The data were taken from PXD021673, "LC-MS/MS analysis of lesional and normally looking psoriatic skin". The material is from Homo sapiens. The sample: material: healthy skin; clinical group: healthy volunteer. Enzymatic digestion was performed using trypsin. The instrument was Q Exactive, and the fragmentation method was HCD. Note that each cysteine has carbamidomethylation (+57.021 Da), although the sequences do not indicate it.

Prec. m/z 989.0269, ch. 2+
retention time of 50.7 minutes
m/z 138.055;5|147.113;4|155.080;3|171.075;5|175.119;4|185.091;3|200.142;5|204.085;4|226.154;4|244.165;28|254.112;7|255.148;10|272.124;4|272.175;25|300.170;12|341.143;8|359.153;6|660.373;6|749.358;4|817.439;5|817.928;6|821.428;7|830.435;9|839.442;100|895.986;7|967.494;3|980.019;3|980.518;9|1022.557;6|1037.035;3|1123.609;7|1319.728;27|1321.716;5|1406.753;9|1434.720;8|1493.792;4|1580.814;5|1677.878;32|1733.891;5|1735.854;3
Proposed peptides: {"WLPSSSPVTGYRVTTTPK": 0.99}
Elemental formula: C90H141N23O27; Calculated mass: 1976.0367 Da; Intensity explained: 78%; Cleavages seen: 10 of 17; From protein: Fibronectin (FN1, P02751); Location: 1653-1670; Species: Homo sapiens; Measured neutral mass: 1976.039 Da; Residues whose order the peaks leave open: P7-V8, G10-T16
Matched peaks:
  147.11 y1
  244.17 y2
  1022.56 y9
  1123.61 y10
  1319.73 y12
  660.37 y12++
  1406.75 y13
  1493.79 y14
  1580.81 y15
  1677.88 y16
  839.44 y16++
  895.99 y17++
  300.17 b2
  1733.89 b16
  226.15 y2-H2O
  830.44 y16-H2O++
  272.18 a2
  980.02 precursor-H2O++
  980.52 precursor-NH3++
  185.09 int PS
  254.11 int PSS-H2O
  272.12 int PSS
  359.15 int PSSS